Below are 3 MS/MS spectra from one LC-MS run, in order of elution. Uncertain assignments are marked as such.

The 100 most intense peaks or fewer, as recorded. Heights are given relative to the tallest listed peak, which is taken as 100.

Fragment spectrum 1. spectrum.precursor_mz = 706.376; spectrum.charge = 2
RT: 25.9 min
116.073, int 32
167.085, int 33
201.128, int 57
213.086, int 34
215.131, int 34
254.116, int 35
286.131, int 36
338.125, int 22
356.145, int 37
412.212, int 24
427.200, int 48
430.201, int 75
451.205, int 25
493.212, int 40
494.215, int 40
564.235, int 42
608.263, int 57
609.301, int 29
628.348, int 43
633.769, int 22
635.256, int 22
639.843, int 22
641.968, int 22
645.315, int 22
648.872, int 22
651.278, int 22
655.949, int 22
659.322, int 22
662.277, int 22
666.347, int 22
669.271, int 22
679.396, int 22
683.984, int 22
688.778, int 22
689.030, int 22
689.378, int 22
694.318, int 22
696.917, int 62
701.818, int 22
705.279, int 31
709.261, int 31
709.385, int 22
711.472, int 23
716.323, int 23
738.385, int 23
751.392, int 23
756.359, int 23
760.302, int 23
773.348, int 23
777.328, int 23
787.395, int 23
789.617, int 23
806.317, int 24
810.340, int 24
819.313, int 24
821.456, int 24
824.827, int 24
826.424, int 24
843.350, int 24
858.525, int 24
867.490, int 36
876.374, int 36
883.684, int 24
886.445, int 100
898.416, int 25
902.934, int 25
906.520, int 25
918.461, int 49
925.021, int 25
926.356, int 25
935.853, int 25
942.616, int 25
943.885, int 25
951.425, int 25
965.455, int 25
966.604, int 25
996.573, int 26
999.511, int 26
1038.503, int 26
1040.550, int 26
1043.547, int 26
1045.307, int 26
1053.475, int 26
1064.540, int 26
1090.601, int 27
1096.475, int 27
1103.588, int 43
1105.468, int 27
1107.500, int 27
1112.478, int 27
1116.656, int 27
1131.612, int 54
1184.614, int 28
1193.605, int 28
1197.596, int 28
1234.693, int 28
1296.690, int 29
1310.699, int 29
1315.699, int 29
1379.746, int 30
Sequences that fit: no confident match

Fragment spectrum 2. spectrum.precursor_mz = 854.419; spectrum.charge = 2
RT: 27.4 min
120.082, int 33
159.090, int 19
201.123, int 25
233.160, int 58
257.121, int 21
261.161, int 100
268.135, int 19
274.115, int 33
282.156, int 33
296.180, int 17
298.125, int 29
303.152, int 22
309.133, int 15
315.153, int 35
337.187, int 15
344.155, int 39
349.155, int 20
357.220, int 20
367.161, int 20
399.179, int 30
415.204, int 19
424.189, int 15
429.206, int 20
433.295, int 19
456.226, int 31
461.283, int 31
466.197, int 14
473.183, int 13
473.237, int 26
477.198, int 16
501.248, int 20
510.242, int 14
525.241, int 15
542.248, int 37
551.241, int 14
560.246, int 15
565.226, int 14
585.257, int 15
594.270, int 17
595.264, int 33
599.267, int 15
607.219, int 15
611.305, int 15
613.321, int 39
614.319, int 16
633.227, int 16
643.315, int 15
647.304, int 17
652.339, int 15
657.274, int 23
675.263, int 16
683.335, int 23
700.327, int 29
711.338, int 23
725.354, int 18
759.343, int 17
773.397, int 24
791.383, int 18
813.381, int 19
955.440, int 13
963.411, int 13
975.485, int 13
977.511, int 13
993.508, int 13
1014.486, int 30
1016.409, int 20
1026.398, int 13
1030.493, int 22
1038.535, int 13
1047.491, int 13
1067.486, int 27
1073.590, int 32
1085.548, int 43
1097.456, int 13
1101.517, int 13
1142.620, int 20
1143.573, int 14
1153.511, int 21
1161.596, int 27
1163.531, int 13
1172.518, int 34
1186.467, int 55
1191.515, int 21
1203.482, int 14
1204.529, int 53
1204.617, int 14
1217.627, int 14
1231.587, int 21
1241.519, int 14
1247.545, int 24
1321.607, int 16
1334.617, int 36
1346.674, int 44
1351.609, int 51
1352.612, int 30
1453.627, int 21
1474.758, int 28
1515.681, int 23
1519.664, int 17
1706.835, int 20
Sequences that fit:
1. FLISEMGPASKPSEDT-[Amidated], possible, 50%
Annotation:
b2	261.161
a2	233.160
y13	1334.617
imm(F)	120.082
b4	461.283
b14	1474.758
b11	1161.596
y12	1247.545
y11-NH3++	551.241
b11-H2O	1143.573
y11-NH3	1101.517

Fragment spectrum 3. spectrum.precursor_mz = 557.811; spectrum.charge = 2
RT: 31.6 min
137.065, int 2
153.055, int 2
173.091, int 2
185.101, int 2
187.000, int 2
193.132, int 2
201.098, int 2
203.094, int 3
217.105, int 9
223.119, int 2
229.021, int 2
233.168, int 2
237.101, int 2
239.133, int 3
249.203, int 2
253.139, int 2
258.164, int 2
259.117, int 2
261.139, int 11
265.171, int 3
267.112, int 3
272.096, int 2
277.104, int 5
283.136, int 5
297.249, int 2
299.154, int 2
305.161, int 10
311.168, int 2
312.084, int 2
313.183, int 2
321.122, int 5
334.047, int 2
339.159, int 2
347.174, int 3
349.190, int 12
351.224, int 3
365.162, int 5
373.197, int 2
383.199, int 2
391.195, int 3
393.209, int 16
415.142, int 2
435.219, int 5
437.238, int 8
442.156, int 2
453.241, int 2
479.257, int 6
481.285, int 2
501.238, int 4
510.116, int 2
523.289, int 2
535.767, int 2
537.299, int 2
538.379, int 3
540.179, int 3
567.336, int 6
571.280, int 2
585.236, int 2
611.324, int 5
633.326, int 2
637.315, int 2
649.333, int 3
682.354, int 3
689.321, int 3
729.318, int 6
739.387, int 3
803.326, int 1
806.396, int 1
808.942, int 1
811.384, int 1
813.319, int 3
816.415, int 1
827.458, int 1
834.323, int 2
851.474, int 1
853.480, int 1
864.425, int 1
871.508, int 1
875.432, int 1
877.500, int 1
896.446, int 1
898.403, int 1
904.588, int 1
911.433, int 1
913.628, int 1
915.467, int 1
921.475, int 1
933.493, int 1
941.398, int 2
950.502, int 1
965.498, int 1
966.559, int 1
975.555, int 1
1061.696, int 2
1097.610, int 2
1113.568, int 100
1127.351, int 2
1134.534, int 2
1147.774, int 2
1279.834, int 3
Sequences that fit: not identified

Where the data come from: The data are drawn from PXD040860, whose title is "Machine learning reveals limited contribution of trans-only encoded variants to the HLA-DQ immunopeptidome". Taxon: Homo sapiens. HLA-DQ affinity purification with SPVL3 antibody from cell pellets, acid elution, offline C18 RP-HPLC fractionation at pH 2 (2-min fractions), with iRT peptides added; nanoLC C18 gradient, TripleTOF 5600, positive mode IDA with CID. Conditions of this sample: run type: fraction series; strain: IHW09093; material: HLA-homozygous B lymphoblastoid cells; medium: RPMI with 15% fetal bovine serum and sodium pyruvate; extract: HLA-DQ-bound peptides (SPVL3 antibody affinity eluate); fraction: RP-HPLC fraction 22. Protease treatment was omitted before the peptides were measured. Tandem mass spectra were obtained on TripleTOF 5600.